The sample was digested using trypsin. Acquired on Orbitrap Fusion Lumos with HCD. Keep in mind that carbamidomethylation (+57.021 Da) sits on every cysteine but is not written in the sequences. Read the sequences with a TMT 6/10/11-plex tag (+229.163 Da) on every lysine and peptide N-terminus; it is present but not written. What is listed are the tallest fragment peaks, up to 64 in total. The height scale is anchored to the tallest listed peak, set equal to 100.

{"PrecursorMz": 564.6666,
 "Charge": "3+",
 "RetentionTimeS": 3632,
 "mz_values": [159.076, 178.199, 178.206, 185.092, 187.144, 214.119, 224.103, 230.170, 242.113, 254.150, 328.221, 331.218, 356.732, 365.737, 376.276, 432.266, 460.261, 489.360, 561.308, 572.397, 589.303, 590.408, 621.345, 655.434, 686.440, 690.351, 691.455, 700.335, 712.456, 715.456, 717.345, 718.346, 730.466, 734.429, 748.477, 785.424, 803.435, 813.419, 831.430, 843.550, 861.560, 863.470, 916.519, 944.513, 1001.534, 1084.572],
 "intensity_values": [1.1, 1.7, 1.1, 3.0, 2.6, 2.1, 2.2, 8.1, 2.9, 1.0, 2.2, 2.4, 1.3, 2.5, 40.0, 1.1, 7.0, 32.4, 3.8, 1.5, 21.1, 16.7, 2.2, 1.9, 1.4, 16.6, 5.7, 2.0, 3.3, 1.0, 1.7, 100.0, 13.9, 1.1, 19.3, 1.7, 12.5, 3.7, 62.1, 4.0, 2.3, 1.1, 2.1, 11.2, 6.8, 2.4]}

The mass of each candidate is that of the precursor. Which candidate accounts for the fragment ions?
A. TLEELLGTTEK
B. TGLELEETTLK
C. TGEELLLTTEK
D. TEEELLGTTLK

Answer D: TEEELLGTTLK. How many b and y ions match? 2 for A, 6 for B, 2 for C and 13 for D.

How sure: firm
Ions assigned: {"159.08": "internal GT", "230.17": "intact tag", "331.22": "b1+", "365.74": "y5-H2O++", "376.28": "y1+", "432.27": "a2+", "460.26": "b2+", "489.36": "y2+", "561.31": "a3+", "572.40": "y3-H2O+", "589.30": "b3+", "590.41": "y3+", "690.35": "a4+", "691.46": "y4+", "700.34": "b4-H2O+", "718.35": "b4+", "730.47": "y5-H2O+", "748.48": "y5+", "803.44": "a5+", "813.42": "b5-H2O+", "831.43": "b5+", "843.55": "y6-H2O+", "861.56": "y6+", "916.52": "a6+", "944.51": "b6+", "1001.53": "b7+", "1084.57": "b8-H2O+"}